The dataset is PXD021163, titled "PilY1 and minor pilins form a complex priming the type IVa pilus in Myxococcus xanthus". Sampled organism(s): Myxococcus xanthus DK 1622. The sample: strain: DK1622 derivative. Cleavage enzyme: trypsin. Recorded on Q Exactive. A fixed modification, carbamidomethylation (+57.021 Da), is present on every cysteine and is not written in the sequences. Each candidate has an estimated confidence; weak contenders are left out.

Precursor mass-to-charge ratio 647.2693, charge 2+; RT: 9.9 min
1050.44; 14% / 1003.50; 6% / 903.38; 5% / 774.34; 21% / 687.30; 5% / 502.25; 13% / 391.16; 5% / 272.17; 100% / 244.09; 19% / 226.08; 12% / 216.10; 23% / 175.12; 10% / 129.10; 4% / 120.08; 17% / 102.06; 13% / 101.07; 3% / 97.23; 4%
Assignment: NEFESGENDPR
P(correct): 0.99
Modifications: none
Elemental formula: C52H76N16O23
Monoisotopic mass: 1292.5269 Da
Explained intensity: 89%
Backbone bonds with an ion: 6 of 10
Observed mass: 1292.524 Da
Fragment matches: 175.12: y1, 272.17: y2, 687.30: y6, 774.34: y7, 903.38: y8, 1050.44: y9, 244.09: b2, 391.16: b3, 226.08: b2-H2O, 216.10: a2, 102.06: immonium E, 120.08: immonium F